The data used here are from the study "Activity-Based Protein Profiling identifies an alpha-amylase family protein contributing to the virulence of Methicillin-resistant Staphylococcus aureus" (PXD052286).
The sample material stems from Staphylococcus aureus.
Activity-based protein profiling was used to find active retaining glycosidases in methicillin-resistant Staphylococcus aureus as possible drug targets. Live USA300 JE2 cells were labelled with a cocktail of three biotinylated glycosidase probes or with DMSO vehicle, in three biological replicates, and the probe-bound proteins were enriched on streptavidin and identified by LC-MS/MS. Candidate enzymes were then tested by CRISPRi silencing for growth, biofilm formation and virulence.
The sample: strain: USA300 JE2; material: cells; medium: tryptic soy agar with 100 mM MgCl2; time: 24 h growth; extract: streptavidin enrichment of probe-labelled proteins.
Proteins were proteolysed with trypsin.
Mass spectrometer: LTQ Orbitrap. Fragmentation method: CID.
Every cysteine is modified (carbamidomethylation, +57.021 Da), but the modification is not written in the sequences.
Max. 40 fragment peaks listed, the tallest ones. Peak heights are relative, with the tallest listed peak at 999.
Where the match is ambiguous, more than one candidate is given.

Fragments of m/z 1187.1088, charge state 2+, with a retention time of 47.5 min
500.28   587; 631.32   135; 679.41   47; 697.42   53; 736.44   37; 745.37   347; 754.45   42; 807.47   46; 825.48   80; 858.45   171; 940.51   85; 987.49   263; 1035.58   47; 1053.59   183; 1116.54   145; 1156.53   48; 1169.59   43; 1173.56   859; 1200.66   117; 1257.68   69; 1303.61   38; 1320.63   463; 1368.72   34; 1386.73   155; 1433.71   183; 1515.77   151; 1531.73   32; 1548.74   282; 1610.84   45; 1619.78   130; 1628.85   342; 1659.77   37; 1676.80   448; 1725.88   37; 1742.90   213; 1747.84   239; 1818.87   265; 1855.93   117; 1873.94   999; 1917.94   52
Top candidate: TQILVAAGADLFGEEINMPQQK
Conf.: almost certain, 99%
Also possible: none close
Modified residues: none | Chemical formula: C104H169N27O34S | Monoisotopic mass: 2372.2046 Da | Error: -0.7 ppm | Cleavages seen: 15 of 21 | Taxon: Staphylococcus aureus
Explained peaks:
500.28   587 "y4"; 631.32   135 "y5"; 679.41   47 "b7-H2O"; 697.42   53 "b7"; 736.44   37 "b8-H2O"; 745.37   347 "y6"; 754.45   42 "b8"; 807.47   46 "b9-H2O"; 825.48   80 "b9"; 858.45   171 "y7"; 940.51   85 "b10"; 987.49   263 "y8"; 1035.58   47 "b11-H2O"; 1053.59   183 "b11"; 1116.54   145 "y9"; 1156.53   48 "y10-NH3"; 1169.59   43 "?"; 1173.56   859 "y10"; 1200.66   117 "b12"; 1257.68   69 "b13"; 1303.61   38 "y11-NH3"; 1320.63   463 "y11"; 1368.72   34 "b14-H2O"; 1386.73   155 "b14"; 1433.71   183 "y12"; 1515.77   151 "b15"; 1531.73   32 "?"; 1548.74   282 "y13"; 1610.84   45 "b16-H2O"; 1619.78   130 "y14"; 1628.85   342 "b16"; 1659.77   37 "y15-NH3"; 1676.80   448 "y15"; 1725.88   37 "b17-NH3"; 1742.90   213 "b17"; 1747.84   239 "y16"; 1818.87   265 "y17"; 1855.93   117 "b18-H2O"; 1873.94   999 "b18"; 1917.94   52 "y18"